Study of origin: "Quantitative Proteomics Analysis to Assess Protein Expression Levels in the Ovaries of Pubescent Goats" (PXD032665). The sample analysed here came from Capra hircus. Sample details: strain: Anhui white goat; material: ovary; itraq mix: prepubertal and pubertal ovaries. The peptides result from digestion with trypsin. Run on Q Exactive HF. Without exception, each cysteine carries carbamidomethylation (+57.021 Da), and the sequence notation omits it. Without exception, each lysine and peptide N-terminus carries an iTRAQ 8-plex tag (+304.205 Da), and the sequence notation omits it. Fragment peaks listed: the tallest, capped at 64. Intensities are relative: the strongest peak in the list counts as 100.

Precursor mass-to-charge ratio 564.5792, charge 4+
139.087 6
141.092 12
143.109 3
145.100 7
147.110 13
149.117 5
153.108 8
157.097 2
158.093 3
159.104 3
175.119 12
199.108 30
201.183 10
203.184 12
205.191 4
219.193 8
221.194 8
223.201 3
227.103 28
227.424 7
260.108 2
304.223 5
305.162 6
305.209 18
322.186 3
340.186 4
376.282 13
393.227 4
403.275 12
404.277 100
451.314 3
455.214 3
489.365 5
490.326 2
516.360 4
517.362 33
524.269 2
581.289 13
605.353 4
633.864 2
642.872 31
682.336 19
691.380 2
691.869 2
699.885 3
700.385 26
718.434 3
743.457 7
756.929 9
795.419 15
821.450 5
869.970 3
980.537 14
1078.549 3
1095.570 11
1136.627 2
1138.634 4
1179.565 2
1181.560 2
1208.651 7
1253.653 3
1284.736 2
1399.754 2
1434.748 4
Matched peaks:
- y1 +R, 175.119
- y2 +F, 322.186
- y3 +A, 393.227
- y4 +M, 524.269
- y5 +G, 581.289
- y6 +T, 682.336
- y7 +L, 795.419
- y9 +GK, 1284.736
- y9++, 642.872
- y10 +N[+0.9840], 1399.754
- y10++, 700.385
- y11++ +L, 756.929
- y12++ +E, 821.450
- y13++ +P, 869.970
- b1 +V, 404.277
- b2 +I, 517.362
- b4 +PE, 743.457
- y1-NH3, 158.093
- y2-NH3, 305.162
- y8-H2O++, 605.353
- y9-H2O++, 633.864
- y10-H2O++, 691.380
- y10-NH3++, 691.869
- a1, 376.282
- a2, 489.365
- PE-CO internal, 199.108
- PE internal, 227.103
- GMA internal, 260.108
- IPE internal, 340.186
- PELN[+0.9840] internal, 455.214
- GK internal, 490.326
- LN[+0.9840]GK internal, 718.434
- cleaved tag, 305.209
Shortlist:
1. VIPELN[+0.9840]GKLTGMAFR - very high
PTMs: deamidation on N6
Formula: C88[13C]14H171N25[15N]2O27S
Calculated monoisotopic mass: 2254.2969 Da
Explained intensity: 69%
Bonds covered: 13 of 14
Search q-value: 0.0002
Neutral mass: 2254.288 Da
Stretches of unproven order: G7-K8